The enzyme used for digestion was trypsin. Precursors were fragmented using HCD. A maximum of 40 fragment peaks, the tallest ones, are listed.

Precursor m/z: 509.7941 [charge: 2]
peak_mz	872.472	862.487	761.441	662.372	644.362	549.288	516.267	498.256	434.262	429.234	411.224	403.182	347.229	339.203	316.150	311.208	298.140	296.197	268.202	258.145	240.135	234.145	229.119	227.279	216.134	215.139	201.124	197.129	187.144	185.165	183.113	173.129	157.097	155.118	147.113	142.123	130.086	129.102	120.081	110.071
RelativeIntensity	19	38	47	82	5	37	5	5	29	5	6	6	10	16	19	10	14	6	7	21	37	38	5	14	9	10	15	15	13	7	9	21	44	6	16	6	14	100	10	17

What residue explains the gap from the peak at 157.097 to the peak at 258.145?
gap=101.048; residue=threonine (T); residue mass=101.048

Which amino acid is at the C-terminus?
Lysine, symbol K.

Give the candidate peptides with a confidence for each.
[Carbamyl]-LTVLDSLSK
Match probability: 0.90

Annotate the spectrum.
[(147.113, "y1 +K"), (234.145, "y2 +S"), (347.229, "y3 +L"), (434.262, "y4 +S"), (549.288, "y5 +D"), (662.372, "y6 +L"), (761.441, "y7 +V"), (862.487, "y8 +T"), (157.097, "b1 +[Carbamyl]-L"), (258.145, "b2 +T"), (872.472, "b8"), (130.086, "y1-NH3"), (216.134, "y2-H2O"), (644.362, "y6-H2O"), (240.135, "b2-H2O"), (339.203, "b3-H2O"), (129.102, "a1"), (173.129, "int(TV-CO)"), (183.113, "int(TV-H2O)"), (201.124, "int(TV)"), (229.119, "int(LD)"), (298.140, "int(LDS-H2O)"), (316.150, "int(LDS)"), (403.182, "int(DSLS)"), (429.234, "int(TVLD)")]

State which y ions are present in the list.
y1, y2, y3, y4, y5, y6, y7 and y8.